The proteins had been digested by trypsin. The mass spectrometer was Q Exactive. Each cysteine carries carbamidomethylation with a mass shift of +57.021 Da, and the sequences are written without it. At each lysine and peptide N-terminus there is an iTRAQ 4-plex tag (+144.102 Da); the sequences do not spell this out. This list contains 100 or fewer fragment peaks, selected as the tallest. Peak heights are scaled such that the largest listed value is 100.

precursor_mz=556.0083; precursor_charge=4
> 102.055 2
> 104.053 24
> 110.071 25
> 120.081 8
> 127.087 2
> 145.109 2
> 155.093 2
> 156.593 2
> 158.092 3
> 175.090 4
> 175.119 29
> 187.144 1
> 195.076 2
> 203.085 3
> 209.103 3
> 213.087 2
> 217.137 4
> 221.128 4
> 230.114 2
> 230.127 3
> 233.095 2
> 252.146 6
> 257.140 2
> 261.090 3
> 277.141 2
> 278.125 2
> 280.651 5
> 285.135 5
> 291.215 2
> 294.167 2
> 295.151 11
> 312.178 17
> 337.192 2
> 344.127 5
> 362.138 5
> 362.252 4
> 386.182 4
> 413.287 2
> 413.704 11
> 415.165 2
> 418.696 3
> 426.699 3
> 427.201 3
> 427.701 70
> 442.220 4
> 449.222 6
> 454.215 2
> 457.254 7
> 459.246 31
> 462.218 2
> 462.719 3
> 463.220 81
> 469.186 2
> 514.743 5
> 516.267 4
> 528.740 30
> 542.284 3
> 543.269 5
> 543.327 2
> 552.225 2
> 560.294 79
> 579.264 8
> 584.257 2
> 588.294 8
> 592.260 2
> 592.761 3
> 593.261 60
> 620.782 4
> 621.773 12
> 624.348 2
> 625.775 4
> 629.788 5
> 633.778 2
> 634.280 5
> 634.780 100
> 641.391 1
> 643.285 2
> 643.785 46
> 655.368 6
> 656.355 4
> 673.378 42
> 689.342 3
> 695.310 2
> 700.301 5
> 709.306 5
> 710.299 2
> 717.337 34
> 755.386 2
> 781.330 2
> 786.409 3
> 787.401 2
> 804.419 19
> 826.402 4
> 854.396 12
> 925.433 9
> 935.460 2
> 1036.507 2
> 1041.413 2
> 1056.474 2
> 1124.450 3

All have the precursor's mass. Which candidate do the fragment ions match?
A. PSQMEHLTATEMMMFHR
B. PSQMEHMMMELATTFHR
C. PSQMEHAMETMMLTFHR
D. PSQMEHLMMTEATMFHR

The answer is C. Matched b and y ions: 10 for A, 12 for B, 24 for C and 10 for D.

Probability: 99%
What each peak is:
* 102.055 = imm E
* 104.053 = imm M
* 110.071 = imm H
* 120.081 = imm F
* 145.109 = whole tag
* 156.593 = y2++
* 158.092 = y1-NH3
* 175.090 = int(AM-CO)
* 175.119 = y1
* 203.085 = int(AM)
* 209.103 = int(HA)
* 230.127 = y3++
* 233.095 = int(TM)
* 257.140 = int(FH-CO)
* 261.090 = int(ME)
* 280.651 = y4++
* 285.135 = int(FH)
* 294.167 = y2-H2O
* 295.151 = y2-NH3
* 312.178 = y2
* 337.192 = y5++
* 344.127 = int(MET-H2O)
* 362.138 = int(MET)
* 386.182 = int(TFH)
* 418.696 = b6-H2O++
* 427.701 = b6++
* 442.220 = y3-NH3
* 454.215 = b7-H2O++
* 457.254 = b3
* 459.246 = y3
* 463.220 = b7++
* 469.186 = int(MEHA)
* 528.740 = b8++
* 542.284 = y4-H2O
* 543.269 = y4-NH3
* 560.294 = y4
* 584.257 = b9-H2O++
* 588.294 = b4
* 593.261 = b9++
* 634.780 = b10-H2O++
* 643.785 = b10++
* 655.368 = y5-H2O
* 656.355 = y5-NH3
* 673.378 = y5
* 689.342 = a5
* 709.306 = b11++
* 717.337 = b5
* 786.409 = y6-H2O
* 804.419 = y6
* 826.402 = a6
* 854.396 = b6
* 925.433 = b7
* 935.460 = y7
* 1036.507 = y8
* 1056.474 = b8